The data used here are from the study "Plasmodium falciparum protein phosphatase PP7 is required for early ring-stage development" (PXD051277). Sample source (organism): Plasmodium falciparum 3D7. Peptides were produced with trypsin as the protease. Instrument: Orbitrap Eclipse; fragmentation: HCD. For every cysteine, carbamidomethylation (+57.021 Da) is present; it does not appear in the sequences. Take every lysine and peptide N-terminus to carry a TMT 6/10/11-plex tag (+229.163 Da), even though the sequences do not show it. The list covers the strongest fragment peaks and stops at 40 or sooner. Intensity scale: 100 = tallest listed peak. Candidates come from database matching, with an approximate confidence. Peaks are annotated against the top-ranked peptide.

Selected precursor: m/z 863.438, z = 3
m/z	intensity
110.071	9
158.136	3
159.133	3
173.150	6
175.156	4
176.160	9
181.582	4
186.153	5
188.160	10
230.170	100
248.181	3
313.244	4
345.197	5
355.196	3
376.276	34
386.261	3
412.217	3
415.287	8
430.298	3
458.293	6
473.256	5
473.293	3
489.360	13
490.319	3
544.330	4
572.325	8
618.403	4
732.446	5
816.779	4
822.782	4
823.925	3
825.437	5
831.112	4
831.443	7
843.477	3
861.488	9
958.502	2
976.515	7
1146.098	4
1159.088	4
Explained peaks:
mz,ion
376.28,y1
490.32,y2
732.45,y4
861.49,y5
976.52,y6
473.29,y2-NH3
843.48,y5-H2O
958.50,y6-H2O
230.17,whole tag
Best hit: EDM[Oxidation]ENYLDKDEEINK 90%
Modifications: oxidation on M3; Calculated monoisotopic mass: 2587.2932 Da; Share of listed intensity explained: 51%; Cleavages seen: 5 of 14; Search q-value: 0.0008; Protein: SCD domain-containing protein (PF3D7_1456500, Q8IKR4); Position in protein: 1779-1793; Protein's organism: Plasmodium falciparum